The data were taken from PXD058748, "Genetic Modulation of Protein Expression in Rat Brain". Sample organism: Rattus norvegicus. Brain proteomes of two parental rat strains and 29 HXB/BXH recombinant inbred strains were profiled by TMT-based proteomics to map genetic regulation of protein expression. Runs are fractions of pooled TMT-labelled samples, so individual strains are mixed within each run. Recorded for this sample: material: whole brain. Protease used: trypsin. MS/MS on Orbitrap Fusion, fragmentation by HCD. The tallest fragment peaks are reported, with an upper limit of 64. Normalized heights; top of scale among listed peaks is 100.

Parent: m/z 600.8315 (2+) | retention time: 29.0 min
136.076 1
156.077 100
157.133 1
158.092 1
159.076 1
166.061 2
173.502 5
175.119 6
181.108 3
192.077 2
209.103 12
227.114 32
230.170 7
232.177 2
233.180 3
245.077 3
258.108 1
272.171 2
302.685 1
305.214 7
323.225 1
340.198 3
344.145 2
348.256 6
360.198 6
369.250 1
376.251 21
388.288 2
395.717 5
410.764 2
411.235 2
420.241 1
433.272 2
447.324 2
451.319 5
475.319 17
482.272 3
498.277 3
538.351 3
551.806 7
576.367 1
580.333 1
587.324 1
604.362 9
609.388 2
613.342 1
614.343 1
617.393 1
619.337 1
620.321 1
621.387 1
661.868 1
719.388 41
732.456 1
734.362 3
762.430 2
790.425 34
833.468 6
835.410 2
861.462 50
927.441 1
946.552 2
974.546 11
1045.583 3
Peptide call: [TMTpro]-AVEDAALAH
Confidence: 0.99
PTMs: a TMTpro tag on the N-terminus; Chemical formula: C46[13C]7H86N12[15N]2O17; Precursor mass error: +1.1 ppm; Intensity explained: 79%; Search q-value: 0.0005; Protein: non-specific serine/threonine protein kinase (Mapkapk2, Q80ZF4); Location: 378-386; Observed mass: 1199.648 Da; Order not fixed by the main ion series: none
Annotation: 156.077: y1+; 209.103: y2-H2O+; 227.114: y2+; 245.077: int(ED); 258.108: int(DAA); 305.214: tag ion; 340.198: y3+; 344.145: int(VED); 348.256: a1+; 376.251: b1+; 411.235: y4+; 447.324: a2+; 475.319: b2+; 482.272: y5+; 576.367: a3+; 604.362: b3+; 719.388: b4+; 762.430: a5+; 790.425: b5+; 833.468: a6+; 861.462: b6+; 946.552: a7+; 974.546: b7+; 1045.583: b8+